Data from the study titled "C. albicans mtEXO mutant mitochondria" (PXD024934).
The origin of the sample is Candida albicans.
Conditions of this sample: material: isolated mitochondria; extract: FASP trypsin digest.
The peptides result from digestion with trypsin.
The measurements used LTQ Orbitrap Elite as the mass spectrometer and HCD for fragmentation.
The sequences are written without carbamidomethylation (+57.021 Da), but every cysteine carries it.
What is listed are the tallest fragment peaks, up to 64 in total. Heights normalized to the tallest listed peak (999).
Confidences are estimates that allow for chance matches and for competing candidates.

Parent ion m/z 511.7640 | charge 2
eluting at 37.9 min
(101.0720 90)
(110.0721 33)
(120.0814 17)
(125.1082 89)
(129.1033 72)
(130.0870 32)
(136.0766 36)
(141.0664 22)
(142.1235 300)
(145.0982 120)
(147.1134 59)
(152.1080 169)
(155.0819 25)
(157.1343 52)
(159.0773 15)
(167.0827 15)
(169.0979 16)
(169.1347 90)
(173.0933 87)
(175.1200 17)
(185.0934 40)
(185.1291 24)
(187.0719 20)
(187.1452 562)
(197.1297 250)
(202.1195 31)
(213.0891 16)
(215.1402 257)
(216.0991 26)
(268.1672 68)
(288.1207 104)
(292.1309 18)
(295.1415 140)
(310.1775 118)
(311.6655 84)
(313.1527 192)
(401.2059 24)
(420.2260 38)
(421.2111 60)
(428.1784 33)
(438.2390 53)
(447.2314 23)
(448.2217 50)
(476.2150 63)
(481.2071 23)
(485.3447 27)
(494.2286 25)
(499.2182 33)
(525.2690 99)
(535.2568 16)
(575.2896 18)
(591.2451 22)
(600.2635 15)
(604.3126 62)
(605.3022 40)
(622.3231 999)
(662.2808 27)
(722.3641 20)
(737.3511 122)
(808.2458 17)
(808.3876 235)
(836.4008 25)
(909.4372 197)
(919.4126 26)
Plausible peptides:
  LTADPSQYK [0.99]
PTMs: none | Chemical formula: C45H71N11O16 | Precursor mass error: +5.3 ppm | Matched intensity: 78% | Cleavages seen: 8 of 8 | Protein: Isocitrate dehydrogenase [NAD] subunit 2, mitochondrial (IDH2, A0A1D8PGS5) | Protein positions: 244-252 | Order not fixed by the main ion series: none
Fragment assignments: 622.3231 y5; 187.1452 a2; 215.1402 b2; 197.1297 b2-H2O; 808.3876 y7; 909.4372 y8; 313.1527 PSQ internal; 295.1415 PSQ-H2O internal; 737.3511 y6; 145.0982 TA-CO internal; 310.1775 y2; 288.1207 TAD internal; 525.2690 y4; 101.0720 imm. Q; 173.0933 TA internal; 311.6655 y5++; 129.1033 y1-H2O; 268.1672 b3-H2O; 476.2150 PSQY internal; 604.3126 y5-H2O; 421.2111 y3-NH3; 147.1134 y1; 438.2390 y3; 605.3022 y5-NH3; 185.0934 PS internal; 420.2260 y3-H2O; 136.0766 imm. Y; 428.1784 DPSQ internal; 130.0870 y1-NH3; 216.0991 SQ internal; 155.0819 TA-H2O internal; 401.2059 b4; 187.0719 AD internal; 292.1309 QY internal; 213.0891 DP internal; 167.0827 PS-H2O internal; 159.0773 AD-CO internal